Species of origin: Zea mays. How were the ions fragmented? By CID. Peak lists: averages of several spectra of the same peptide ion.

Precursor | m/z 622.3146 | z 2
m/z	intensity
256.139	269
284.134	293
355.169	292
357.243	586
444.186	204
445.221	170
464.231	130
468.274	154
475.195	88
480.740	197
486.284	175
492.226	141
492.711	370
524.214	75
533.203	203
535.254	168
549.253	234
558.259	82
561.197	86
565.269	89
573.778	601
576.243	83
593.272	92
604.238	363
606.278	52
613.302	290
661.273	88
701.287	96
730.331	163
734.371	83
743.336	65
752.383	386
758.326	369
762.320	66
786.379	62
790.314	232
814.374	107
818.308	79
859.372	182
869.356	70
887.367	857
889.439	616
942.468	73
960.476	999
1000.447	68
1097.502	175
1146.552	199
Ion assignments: 357.243 (y3); 486.284 (y4); 752.383 (y6); 889.439 (y7); 445.221 (y7^2+); 960.476 (y8); 480.740 (y8^2+); 1146.552 (y9); 573.778 (y9^2+); 284.134 (b2); 355.169 (b3); 492.226 (b4); 758.326 (b6); 887.367 (b7); 444.186 (b7^2+); 492.711 (b8^2+); 1097.502 (b9); 549.253 (b9^2+); 468.274 (y4-18); 734.371 (y6-18); 942.468 (y8-18); 565.269 (y9-17^2+); 869.356 (b7-18); 256.139 (a2); 464.231 (a4); 730.331 (a6); 859.372 (a7); 613.302 (precursor-18^2+); 475.195 (internal AHEH); 524.214 (internal WAHE); 533.203 (internal HEHE)
Peptide: PWAHEHEPLK
Assignment confidence: 0.99
Alternatives: none
Mods: none | Monoisotopic mass: 1242.6146 Da | Matched intensity: 83% | Bond coverage: 8 of 9 | From protein: NADP-dependent malic enzyme, chloroplastic (MOD1, P16243) | Residues: 437-446 | Taxon: Zea mays | Order not fixed by the main ion series: E5-H6